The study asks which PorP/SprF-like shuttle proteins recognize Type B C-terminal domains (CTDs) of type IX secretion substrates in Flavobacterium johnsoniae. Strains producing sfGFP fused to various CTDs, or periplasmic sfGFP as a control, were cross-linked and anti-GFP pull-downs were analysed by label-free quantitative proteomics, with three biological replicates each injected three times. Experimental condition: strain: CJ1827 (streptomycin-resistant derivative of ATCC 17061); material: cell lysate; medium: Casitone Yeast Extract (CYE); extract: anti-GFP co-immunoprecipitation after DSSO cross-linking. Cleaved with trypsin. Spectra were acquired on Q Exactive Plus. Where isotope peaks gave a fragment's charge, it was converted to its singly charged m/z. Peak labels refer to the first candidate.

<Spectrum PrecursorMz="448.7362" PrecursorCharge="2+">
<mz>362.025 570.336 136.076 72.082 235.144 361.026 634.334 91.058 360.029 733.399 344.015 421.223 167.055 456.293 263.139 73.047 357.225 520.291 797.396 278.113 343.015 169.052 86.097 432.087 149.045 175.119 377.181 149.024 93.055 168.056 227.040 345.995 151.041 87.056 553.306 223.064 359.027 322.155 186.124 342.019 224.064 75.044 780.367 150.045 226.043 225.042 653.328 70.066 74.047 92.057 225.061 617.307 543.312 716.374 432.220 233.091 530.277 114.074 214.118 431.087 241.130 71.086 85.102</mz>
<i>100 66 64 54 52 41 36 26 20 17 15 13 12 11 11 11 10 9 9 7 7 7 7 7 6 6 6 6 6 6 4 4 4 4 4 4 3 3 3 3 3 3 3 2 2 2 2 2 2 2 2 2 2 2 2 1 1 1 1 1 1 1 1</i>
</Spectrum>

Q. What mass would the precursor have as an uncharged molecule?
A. 895.458 Da, where the mass equals 2 times (m/z − 1.00728).

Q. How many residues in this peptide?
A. Its length is 7 residues.

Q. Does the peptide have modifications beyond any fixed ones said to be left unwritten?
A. Yes, it is modified: oxidation on M6.

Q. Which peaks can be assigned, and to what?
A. y1+ +R at 175.119, y2+ +M[Oxidation] at 322.155, y3+ +V at 421.223, y4+ +V at 520.291, y5+ +N at 634.334, y6+ +Y at 797.396, b2+ +VY at 263.139, b3+ +N at 377.181, y3-CH4SO+ at 357.225, y4-CH4SO+ at 456.293, y5-CH4SO+ at 570.336, y5-NH3+ at 617.307, y6-CH4SO+ at 733.399, y6-NH3+ at 780.367, a2+ at 235.144, imm(V) at 72.082, imm(N) at 87.056, imm(Y) at 136.076

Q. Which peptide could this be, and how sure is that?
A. VYNVVM[Oxidation]R
ID confidence: 99%